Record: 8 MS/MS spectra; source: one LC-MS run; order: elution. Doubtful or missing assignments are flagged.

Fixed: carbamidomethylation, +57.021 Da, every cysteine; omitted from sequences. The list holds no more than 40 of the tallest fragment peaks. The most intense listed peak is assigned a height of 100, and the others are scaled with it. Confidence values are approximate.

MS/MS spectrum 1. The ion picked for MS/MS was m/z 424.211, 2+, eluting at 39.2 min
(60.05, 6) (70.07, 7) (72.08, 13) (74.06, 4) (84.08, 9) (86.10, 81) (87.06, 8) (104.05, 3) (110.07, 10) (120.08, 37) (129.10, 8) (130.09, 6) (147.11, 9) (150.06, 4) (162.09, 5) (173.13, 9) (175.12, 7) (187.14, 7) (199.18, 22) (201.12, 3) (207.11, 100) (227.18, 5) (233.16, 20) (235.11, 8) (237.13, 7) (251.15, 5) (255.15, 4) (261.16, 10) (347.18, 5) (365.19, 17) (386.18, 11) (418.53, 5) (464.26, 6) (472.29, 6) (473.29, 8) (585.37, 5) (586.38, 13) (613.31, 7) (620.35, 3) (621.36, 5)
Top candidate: no peptide assigned

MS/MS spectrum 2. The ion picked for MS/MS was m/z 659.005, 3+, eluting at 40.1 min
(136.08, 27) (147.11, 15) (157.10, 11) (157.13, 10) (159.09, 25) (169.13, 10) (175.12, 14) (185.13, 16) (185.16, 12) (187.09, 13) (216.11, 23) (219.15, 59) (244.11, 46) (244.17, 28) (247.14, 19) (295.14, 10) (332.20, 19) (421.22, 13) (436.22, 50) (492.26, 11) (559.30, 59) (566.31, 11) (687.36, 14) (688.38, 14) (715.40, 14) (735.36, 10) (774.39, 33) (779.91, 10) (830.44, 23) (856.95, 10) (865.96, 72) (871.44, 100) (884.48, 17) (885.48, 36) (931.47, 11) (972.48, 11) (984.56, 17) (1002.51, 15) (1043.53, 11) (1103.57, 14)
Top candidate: GWAPVHSPVATPSQPTWR as its M+1 isotope
Match probability: 0.99
Also possible: none
Backbone bonds with an ion: 10 of 17
Species: Psylliodes chrysocephalus
Ions assigned:
m/z 871.44: y7
m/z 865.96: y16++
m/z 559.30: y4
m/z 436.22: y7++
m/z 244.11: b2
m/z 774.39: y6
m/z 159.09: W immonium
m/z 216.11: a2
m/z 830.44: y15++
m/z 1002.51: b10
m/z 1103.57: b11
m/z 175.12: y1
m/z 687.36: y5
m/z 421.22: PVHS internal
m/z 1043.53: y9
m/z 931.47: b9
m/z 972.48: y8
m/z 856.95: y16-H2O++
m/z 735.36: b7

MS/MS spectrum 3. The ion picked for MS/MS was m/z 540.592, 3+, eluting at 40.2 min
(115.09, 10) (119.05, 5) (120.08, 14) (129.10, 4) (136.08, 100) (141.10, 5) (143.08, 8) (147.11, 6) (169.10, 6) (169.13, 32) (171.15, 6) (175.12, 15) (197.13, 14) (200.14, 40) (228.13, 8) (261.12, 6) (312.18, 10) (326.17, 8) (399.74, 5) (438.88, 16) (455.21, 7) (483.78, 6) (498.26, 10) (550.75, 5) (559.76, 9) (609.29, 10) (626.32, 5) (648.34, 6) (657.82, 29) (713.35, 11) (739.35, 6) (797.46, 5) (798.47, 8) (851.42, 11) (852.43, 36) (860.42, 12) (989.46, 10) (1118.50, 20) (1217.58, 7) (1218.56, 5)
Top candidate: AAYPVEEFSQWHR
Match probability: 0.99
Also possible: none
Backbone bonds with an ion: 11 of 12
Species: Psylliodes chrysocephalus
Ions assigned:
m/z 136.08: Y immonium
m/z 169.13: PV-CO internal
m/z 657.82: y10++
m/z 1118.50: y8
m/z 438.88: y10+++
m/z 175.12: y1
m/z 197.13: PV internal
m/z 120.08: F immonium
m/z 860.42: y6
m/z 713.35: y5
m/z 115.09: a2
m/z 609.29: y9++
m/z 498.26: y3
m/z 989.46: y7
m/z 312.18: y2
m/z 559.76: y8++
m/z 143.08: b2
m/z 326.17: PVE internal
m/z 455.21: PVEE internal
m/z 1217.58: y9
m/z 261.12: YP internal
m/z 739.35: y11++
m/z 550.75: y8-H2O++
m/z 626.32: y4

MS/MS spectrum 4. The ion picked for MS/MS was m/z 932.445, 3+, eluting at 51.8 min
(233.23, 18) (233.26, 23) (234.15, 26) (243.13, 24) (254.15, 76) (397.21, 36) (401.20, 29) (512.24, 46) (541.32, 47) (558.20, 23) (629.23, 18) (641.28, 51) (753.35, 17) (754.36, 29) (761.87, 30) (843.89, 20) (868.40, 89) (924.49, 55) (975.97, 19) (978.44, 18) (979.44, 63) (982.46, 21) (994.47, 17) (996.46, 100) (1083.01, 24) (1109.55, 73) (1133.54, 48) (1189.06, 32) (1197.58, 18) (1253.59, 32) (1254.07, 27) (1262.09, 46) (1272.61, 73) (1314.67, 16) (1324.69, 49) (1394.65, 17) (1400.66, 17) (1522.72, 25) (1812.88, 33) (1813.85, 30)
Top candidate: ASIEQTSQHPDSLQYIQNLEDYSK as its M+1 isotope
Match probability: 0.99
Also possible: none
Backbone bonds with an ion: 15 of 23
Species: Psylliodes chrysocephalus
Ions assigned:
m/z 996.46: y8
m/z 868.40: y7
m/z 254.15: b3-H2O
m/z 1109.55: y9
m/z 1272.61: y10
m/z 979.44: y8-NH3
m/z 641.28: y5
m/z 1133.54: y19++
m/z 1262.09: y21++
m/z 512.24: y4
m/z 397.21: y3
m/z 1812.88: y15
m/z 1253.59: y21-NH3++
m/z 1189.06: y20-NH3++
m/z 761.87: b14++
m/z 754.36: y6
m/z 401.20: b4
m/z 234.15: y2
m/z 1522.72: b14
m/z 1083.01: y18++
m/z 243.13: IE internal
m/z 982.46: b9
m/z 1197.58: y20++
m/z 978.44: y8-H2O
m/z 1394.65: b13
m/z 753.35: b14-NH3++
m/z 1400.66: y11

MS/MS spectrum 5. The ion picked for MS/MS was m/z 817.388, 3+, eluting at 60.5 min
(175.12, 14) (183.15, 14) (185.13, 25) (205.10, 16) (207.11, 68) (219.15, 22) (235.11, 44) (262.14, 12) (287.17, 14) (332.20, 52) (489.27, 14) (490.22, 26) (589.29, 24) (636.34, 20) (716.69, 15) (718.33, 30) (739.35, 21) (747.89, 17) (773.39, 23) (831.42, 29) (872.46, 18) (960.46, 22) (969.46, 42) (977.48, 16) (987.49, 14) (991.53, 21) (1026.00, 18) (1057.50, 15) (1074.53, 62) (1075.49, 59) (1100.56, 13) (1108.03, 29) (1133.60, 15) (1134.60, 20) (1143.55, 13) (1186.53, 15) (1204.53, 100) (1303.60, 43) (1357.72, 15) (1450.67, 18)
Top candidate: YATCCWLHSGLLDVHFNIDK as its M+1 isotope
Match probability: 0.99
Also possible: none
Backbone bonds with an ion: 13 of 19
Species: Psylliodes chrysocephalus
Ions assigned:
m/z 207.11: a2
m/z 235.11: b2
m/z 969.46: y8-H2O
m/z 1108.03: y18++
m/z 773.39: y6
m/z 636.34: y5
m/z 872.46: y7
m/z 747.89: y13++
m/z 977.48: y16++
m/z 1057.50: y17++
m/z 1357.72: y12
m/z 489.27: y4
m/z 987.49: y8
m/z 1143.55: y19++
m/z 1100.56: y9
m/z 262.14: y2

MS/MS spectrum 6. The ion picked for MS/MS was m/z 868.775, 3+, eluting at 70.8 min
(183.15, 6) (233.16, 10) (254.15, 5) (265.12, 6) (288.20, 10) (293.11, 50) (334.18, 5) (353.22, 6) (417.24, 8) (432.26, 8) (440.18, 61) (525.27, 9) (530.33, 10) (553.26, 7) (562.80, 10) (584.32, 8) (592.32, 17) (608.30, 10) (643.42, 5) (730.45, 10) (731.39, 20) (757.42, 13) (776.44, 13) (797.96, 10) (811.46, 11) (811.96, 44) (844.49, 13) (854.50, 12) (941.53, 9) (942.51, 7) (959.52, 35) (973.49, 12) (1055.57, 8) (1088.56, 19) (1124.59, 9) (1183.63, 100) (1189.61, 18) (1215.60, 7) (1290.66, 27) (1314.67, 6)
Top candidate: AVYLHFPINCVTTEN(deam)NSIIEIR
Match probability: 0.98
Also possible: none
Backbone bonds with an ion: 16 of 21
Species: Psylliodes chrysocephalus
Ions assigned:
m/z 959.52: y8
m/z 1290.66: y11
m/z 731.39: b6
m/z 1088.56: y9
m/z 1189.61: y10
m/z 844.49: y7
m/z 608.30: b10++
m/z 288.20: y2
m/z 730.45: y6
m/z 530.33: y4
m/z 941.53: b8
m/z 417.24: y3
m/z 1055.57: b9
m/z 584.32: b5
m/z 1215.60: b10
m/z 1314.67: b11
m/z 334.18: b3
m/z 643.42: y5

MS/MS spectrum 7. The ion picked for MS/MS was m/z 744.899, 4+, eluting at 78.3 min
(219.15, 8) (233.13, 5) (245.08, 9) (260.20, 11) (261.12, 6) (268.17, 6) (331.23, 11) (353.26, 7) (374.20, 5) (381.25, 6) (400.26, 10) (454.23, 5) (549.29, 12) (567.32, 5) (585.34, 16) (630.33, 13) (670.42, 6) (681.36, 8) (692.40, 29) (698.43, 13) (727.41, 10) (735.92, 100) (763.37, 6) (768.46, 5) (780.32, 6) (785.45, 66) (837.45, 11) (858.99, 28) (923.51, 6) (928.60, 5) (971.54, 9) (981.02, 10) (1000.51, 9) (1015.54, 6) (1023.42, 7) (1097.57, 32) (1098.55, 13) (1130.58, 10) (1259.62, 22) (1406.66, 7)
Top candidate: LGPLGFLSTEDEFVSGNNGIKDQILALK as its M+1 isotope
Match probability: 0.99
Also possible: none
Backbone bonds with an ion: 12 of 27
Species: Psylliodes chrysocephalus
Ions assigned:
m/z 735.92: y14++
m/z 785.45: b8
m/z 692.40: y13++
m/z 858.99: y16++
m/z 1259.62: b12
m/z 585.34: b6
m/z 698.43: b7
m/z 260.20: y2
m/z 331.23: y3
m/z 1130.58: b11
m/z 727.41: y14-NH3++
m/z 981.02: y18++
m/z 245.08: ED internal
m/z 353.26: a4
m/z 1015.54: b10
m/z 923.51: y17++
m/z 268.17: b3
m/z 381.25: b4

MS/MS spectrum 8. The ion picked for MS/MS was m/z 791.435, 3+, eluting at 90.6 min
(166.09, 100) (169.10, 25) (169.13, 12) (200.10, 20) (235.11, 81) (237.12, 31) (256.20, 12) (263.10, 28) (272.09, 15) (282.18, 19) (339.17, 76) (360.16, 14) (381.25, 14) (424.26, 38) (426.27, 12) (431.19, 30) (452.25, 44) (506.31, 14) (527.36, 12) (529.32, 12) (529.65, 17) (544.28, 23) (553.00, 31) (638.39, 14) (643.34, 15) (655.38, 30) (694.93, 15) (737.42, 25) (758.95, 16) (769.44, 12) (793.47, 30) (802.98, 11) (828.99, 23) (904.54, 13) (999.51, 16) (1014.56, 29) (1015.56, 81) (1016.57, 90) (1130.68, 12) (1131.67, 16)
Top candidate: DFPAIVNEIKPSILIGASAAAGAF
Match probability: 0.90
Also possible: none
Backbone bonds with an ion: 9 of 23
Species: Psylliodes chrysocephalus
Ions assigned:
m/z 166.09: y1
m/z 235.11: a2
m/z 237.12: y2
m/z 431.19: b4
m/z 263.10: b2
m/z 544.28: b5
m/z 200.10: AAG internal
m/z 282.18: PAI internal
m/z 999.51: b9
m/z 643.34: b6
m/z 360.16: b3
m/z 381.25: PAIV internal
m/z 769.44: b14++

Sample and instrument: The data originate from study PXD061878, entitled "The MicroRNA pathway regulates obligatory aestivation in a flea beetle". Source organism: Psylliodes chrysocephalus. The protein sample was treated with trypsin for digestion. Spectra were recorded on Q Exactive using HCD fragmentation.